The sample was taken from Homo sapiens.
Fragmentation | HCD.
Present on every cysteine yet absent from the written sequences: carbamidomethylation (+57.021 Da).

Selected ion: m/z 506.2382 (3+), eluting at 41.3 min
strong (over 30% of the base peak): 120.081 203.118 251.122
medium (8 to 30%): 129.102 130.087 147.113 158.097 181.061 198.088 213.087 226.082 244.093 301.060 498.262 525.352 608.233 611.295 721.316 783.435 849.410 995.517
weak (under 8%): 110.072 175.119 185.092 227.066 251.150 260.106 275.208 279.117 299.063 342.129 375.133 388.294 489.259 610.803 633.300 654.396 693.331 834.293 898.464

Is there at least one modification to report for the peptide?
No, nothing to report.

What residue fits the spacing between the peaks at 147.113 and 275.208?
Taking the difference yields 128.095, in agreement with lysine (K), residue mass 128.095.

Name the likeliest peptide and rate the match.
FMQDPDEEHLKK, very likely, 90%

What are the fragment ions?
m/z 120.081: immonium F
m/z 251.122: a2
m/z 498.262: y8++
m/z 995.517: y8
m/z 129.102: y1-H2O
m/z 721.316: int. PDEEHL
m/z 147.113: y1
m/z 213.087: int. DP
m/z 608.233: int. PDEEH
m/z 244.093: int. QD
m/z 130.087: y1-NH3
m/z 783.435: y6
m/z 611.295: y10-NH3++
m/z 525.352: y4
m/z 275.208: y2
m/z 110.072: immonium H
m/z 489.259: y8-H2O++
m/z 654.396: y5
m/z 898.464: y7
m/z 251.150: int. HL
m/z 279.117: b2
m/z 610.803: y10-H2O++
m/z 342.129: int. PDE
m/z 185.092: int. DP-CO
m/z 260.106: int. MQ
m/z 388.294: y3
m/z 375.133: int. MQD

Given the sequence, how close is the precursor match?
Computed m/z 506.2415, giving -6.6 ppm error.